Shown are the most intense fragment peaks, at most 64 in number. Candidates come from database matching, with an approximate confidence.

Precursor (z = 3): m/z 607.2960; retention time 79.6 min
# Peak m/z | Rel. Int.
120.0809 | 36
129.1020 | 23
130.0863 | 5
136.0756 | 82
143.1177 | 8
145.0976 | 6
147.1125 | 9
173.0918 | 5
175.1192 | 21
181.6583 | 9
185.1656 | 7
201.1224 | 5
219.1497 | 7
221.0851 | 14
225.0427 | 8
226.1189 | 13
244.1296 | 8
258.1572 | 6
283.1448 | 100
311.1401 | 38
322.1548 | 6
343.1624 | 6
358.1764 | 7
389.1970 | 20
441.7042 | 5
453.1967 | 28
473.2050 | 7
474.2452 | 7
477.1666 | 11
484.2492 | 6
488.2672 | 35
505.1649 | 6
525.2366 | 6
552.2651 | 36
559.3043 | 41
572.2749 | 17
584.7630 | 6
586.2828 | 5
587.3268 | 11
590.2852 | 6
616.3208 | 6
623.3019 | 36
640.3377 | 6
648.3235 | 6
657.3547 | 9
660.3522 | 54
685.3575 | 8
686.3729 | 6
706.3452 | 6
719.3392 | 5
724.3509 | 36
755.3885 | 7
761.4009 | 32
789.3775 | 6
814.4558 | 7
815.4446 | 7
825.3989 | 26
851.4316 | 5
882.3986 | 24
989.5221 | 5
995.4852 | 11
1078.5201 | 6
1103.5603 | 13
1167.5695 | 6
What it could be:
#1 YFVDKNDLTTAVMM[Oxidation]R [90%]
#2 YFVDKNDLTTAVM[Oxidation]MR [10%]
The site of the modification is ambiguous.
Mods: oxidation on M14
Theoretical neutral mass: 1818.8644 Da
Precursor mass error: +0.9 ppm
Matched intensity: 74%
Bonds covered: 10 of 14
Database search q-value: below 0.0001
Taxon: Mycobacterium tuberculosis
Precursor neutral mass: 1818.866 Da
Order taken from the database: Y1-F2, V3-D4, K5-D7
Marked peaks, taking the likeliest candidate: {"imm. F": 120.0809, "imm. Y": 136.0756, "int. TA-CO": 145.0976, "int. TA": 173.0918, "y1": 175.1192, "int. DK": 244.1296, "y2-CH4SO": 258.1572, "a2": 283.1448, "b2": 311.1401, "y2": 322.1548, "int. NDL": 343.1624, "int. DKN": 358.1764, "y3-CH4SO": 389.1970, "b7^2+": 441.7042, "y3": 453.1967, "y4-CH4SO": 488.2672, "b4": 525.2366, "y4": 552.2651, "y5-CH4SO": 559.3043, "b10-H2O^2+": 590.2852, "y5": 623.3019, "y11^2+": 648.3235, "y6-CH4SO": 660.3522, "y6-H2O": 706.3452, "y6": 724.3509, "y7-CH4SO": 761.4009, "y7": 825.3989, "b7": 882.3986, "b8": 995.4852, "b9-H2O": 1078.5201, "y10-CH4SO": 1103.5603}

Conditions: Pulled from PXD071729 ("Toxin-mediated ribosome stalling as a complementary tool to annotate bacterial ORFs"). The sample originates from Mycobacterium tuberculosis H37Rv. The digestion used trypsin. What were the spectra measured on? Orbitrap Eclipse.